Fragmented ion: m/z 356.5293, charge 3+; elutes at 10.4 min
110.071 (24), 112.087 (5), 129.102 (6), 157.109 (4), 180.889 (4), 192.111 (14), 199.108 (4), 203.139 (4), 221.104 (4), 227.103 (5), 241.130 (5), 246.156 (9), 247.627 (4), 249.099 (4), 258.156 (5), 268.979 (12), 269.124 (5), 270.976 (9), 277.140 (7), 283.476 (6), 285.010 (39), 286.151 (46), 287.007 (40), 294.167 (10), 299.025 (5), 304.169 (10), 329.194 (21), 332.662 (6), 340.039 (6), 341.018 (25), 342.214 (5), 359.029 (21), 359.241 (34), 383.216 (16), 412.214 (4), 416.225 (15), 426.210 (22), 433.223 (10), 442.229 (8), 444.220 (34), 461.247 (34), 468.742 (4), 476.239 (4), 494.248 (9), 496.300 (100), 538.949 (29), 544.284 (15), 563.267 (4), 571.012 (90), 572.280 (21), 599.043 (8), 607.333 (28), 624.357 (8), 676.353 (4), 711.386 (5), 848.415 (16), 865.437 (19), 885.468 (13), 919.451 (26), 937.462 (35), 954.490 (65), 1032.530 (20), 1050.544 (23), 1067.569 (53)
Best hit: REASQHRAL (confidence 0.99)
Mods: none; Matched intensity: 46%; Cleavages seen: 7 of 8; Measured neutral mass: 1066.566 Da
Ion assignments: Imm-H 110.071; Imm-R-NH3 112.087; y2 203.139; a2 258.156; b2-NH3 269.124; b2 286.151; y5-NH3^2 304.169; a3 329.194; y3-NH3 342.214; y3 359.241; a4 416.225; b4-H2O 426.210; b7^2 433.223; b4 444.220; b8^2 468.742; y4 496.300; a5 544.284; b5 572.280; y5-NH3 607.333; y5 624.357; y6 711.386; b7-NH3 848.415; b7 865.437; b8-NH3 919.451; prec 1067.569

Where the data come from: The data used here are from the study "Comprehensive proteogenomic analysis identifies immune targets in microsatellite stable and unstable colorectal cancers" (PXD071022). The sample was obtained from Homo sapiens. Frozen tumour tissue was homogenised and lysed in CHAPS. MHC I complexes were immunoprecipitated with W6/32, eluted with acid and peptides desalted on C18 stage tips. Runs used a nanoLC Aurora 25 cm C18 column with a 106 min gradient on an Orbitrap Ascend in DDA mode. Sample details: material: primary tumor tissue (large intestine); clinical group: colorectal adenocarcinoma; extract: HLA class I peptides (W6/32 immunoprecipitation). Take into account that no protease digestion was applied to these peptides. Measurements were performed with Orbitrap Ascend as the instrument.